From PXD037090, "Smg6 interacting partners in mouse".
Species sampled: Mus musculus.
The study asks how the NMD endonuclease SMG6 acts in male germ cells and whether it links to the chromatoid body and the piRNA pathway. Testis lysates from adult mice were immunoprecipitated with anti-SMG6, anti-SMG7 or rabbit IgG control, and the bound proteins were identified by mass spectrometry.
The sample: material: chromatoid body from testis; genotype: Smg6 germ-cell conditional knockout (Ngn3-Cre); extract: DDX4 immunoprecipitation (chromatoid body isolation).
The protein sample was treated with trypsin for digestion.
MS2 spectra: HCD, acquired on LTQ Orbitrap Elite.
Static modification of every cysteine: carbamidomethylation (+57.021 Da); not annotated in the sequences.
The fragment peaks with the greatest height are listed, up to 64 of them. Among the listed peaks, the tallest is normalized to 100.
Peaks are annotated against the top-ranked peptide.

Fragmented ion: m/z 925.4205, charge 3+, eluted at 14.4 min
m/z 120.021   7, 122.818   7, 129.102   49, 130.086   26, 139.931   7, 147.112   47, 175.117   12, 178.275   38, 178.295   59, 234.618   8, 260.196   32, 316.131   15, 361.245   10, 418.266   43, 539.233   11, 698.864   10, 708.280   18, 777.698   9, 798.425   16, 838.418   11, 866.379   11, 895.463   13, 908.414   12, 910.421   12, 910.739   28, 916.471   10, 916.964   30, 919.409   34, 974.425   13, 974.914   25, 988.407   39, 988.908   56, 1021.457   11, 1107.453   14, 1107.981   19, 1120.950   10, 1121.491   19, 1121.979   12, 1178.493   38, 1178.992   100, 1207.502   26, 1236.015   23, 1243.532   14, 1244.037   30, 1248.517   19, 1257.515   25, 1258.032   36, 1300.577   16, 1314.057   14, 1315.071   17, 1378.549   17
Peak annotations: no ion series assigned
Hits: unknown